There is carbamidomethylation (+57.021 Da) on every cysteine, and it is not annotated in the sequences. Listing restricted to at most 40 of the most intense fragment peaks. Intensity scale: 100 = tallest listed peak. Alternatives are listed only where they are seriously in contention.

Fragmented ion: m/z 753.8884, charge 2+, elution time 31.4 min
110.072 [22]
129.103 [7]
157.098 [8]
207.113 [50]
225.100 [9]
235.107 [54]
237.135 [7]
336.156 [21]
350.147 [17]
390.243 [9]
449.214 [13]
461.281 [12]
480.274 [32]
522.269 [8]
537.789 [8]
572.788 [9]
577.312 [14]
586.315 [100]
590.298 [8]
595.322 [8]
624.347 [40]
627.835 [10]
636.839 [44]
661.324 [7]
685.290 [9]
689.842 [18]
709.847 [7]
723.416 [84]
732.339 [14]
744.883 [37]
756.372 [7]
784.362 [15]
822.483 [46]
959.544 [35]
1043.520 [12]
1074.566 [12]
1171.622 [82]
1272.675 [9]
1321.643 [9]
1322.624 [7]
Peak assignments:
390.243,y(3)+
461.281,y(4)+
624.347,y(5)+
723.416,y(6)+
822.483,y(7)+
959.544,y(8)+
480.274,y(8)++
1074.566,y(9)+
537.789,y(9)++
1171.622,y(10)+
586.315,y(10)++
1272.675,y(11)+
636.839,y(11)++
235.107,b(2)+
336.156,b(3)+
685.290,b(6)+
784.362,b(7)+
129.103,y(1)-H2O+
577.312,y(10)-H2O++
627.835,y(11)-H2O++
207.113,a(2)+
756.372,a(7)+
744.883,precursor-H2O++
237.135,internal HV
350.147,internal PDH
449.214,internal PDHV
110.072,Imm-H
Rank 1: SFTPDHVVYARSK - firm, 99%
Modifications: none; Chemical formula: C68H103N19O20; Precursor error: -0.3 ppm; Intensity explained: 86%; Bonds covered: 9 of 12; From protein: Caveolae-associated protein 1 (CAVIN1, Q6NZI2); Residues: 300-312; Species: Homo sapiens; Precursor neutral mass: 1505.762 Da; Residues the ladder does not order: S1-F2, R11-K13

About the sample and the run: Organism of origin: Homo sapiens. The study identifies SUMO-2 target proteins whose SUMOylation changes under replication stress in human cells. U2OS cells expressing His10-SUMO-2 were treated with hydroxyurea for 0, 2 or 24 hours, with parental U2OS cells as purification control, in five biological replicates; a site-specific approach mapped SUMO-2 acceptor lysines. Sample details: strain: U2OS; treatment: untreated; time: 0 h; extract: His10-SUMO-2 conjugate purification (denaturing). The enzyme used for digestion was trypsin. Fragmentation | HCD.